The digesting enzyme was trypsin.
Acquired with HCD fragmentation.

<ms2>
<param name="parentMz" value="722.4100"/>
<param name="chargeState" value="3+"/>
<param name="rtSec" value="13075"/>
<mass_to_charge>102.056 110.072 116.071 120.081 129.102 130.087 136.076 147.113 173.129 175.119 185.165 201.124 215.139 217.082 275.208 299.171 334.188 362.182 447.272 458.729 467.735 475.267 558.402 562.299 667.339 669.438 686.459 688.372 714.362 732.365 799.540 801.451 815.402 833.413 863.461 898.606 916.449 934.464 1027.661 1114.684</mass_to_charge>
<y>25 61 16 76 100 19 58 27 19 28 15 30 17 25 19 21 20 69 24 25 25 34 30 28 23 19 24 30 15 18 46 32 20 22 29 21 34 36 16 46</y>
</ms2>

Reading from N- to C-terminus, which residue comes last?
Lysine (K).

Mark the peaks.
y1-H2O = 129.102, b3 = 362.182, Imm-H = 110.072, y7 = 799.540, y10 = 1114.684, b9-H2O = 934.464, b4 = 475.267, internal IS = 201.124, y5 = 558.402, b5 = 562.299, y1 = 147.113, internal SE = 217.082, Imm-E = 102.056, b9-H2O(2+) = 467.735, a4 = 447.272, y6 = 686.459, b8-H2O = 833.413, y8 = 898.606, internal IQG = 299.171, a3 = 334.188, internal IS-CO = 173.129, y1-NH3 = 130.087, y2 = 275.208, b7-H2O = 732.365, y9 = 1027.661

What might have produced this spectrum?
1. [-17.0265]-QLHISSTTTVSEVIQGLLKK (prob. 0.99)

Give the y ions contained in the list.
y1, y2, y5, y6, y7, y8, y9 and y10.

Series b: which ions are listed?
b3, b4 and b5.

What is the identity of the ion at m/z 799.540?
The peak at m/z 799.540 is y7: the last 7 residues (IQGLLKK), charge 1+.